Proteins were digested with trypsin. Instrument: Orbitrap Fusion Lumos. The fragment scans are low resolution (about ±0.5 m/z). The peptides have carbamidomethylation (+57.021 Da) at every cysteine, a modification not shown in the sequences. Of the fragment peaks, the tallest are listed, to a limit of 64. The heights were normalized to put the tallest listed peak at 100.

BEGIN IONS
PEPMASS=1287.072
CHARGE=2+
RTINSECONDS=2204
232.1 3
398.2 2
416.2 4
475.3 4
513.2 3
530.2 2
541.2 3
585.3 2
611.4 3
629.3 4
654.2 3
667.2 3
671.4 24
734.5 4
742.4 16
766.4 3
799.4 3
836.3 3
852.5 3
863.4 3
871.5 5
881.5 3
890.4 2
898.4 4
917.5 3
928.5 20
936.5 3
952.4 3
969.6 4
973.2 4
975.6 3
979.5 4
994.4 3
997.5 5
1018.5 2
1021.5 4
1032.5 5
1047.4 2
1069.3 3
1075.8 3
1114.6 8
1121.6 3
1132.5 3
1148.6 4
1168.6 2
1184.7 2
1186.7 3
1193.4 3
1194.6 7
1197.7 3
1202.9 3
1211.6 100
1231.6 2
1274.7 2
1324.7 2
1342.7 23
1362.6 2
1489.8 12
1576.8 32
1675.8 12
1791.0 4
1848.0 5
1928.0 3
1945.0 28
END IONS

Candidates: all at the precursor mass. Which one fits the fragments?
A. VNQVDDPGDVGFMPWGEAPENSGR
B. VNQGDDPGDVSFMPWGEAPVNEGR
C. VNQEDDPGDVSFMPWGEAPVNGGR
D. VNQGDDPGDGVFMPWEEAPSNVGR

B

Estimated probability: 99%
Assigned peaks: 232.1 -> y2 | 475.3 -> y4 | 611.4 -> b6-H2O | 629.3 -> b6 | 671.4 -> y6 | 742.4 -> y7 | 766.4 -> b8-NH3 | 871.5 -> y8 | 881.5 -> b9-NH3 | 898.4 -> b9 | 928.5 -> y9 | 969.6 -> a10 | 973.2 -> y18++ | 979.5 -> b10-H2O | 997.5 -> b10 | 1021.5 -> y19-H2O++ | 1114.6 -> y10 | 1194.6 -> y11-NH3 | 1211.6 -> y11 | 1231.6 -> b12 | 1324.7 -> y12-H2O | 1342.7 -> y12 | 1362.6 -> b13 | 1489.8 -> y13 | 1576.8 -> y14 | 1675.8 -> y15 | 1791.0 -> y16 | 1848.0 -> y17 | 1928.0 -> y18-NH3 | 1945.0 -> y18